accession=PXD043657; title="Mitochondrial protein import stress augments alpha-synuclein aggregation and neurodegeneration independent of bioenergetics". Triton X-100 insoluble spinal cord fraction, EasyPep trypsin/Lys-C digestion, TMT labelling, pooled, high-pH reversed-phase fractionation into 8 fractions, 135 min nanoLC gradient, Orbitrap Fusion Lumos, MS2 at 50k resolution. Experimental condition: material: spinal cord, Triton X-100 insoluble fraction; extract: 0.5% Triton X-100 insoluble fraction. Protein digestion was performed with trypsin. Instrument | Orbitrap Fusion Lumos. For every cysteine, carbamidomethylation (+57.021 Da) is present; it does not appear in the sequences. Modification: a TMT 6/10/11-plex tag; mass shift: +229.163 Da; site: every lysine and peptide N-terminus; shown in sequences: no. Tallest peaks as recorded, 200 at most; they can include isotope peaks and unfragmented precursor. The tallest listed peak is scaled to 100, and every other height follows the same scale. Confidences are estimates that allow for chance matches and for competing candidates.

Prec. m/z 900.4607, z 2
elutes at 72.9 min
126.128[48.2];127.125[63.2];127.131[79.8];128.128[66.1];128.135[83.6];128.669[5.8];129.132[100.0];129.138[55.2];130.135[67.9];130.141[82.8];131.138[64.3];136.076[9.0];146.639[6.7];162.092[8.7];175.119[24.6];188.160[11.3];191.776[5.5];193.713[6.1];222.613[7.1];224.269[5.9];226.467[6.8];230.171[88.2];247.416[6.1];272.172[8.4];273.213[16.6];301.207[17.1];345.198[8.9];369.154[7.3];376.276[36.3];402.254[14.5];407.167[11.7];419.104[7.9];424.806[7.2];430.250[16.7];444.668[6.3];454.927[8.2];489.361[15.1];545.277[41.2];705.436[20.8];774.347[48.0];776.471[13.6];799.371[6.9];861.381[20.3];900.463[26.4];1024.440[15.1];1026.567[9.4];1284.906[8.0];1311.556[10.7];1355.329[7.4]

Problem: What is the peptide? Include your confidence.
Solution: AEDNDSYASEIK
Probability: 0.99

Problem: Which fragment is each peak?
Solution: 376.276 [y1] | 489.361 [y2] | 705.436 [y4] | 776.471 [y5] | 1026.567 [y7] | 301.207 [b1] | 430.250 [b2] | 545.277 [b3] | 774.347 [b5] | 861.381 [b6] | 1024.440 [b7] | 1311.556 [b10] | 273.213 [a1] | 402.254 [a2] | 900.463 [p++] | 136.076 [Imm-Y] | 230.171 [intact tag] | 126.128 [reporter] | 127.125 [reporter] | 127.131 [reporter] | 128.128 [reporter] | 128.135 [reporter] | 129.132 [reporter] | 129.138 [reporter] | 130.135 [reporter] | 130.141 [reporter] | 131.138 [reporter]

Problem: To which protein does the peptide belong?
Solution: Microtubule cross-linking factor 2 (Mtcl2, E1U8D0), residues 806 to 817.

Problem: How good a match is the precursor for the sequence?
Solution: +4.3 ppm, based on a calculated m/z of 900.4568.

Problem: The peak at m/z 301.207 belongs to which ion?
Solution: m/z 301.207 is b1: the first residue (A), charge 1+.

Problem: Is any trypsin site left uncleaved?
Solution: There are none.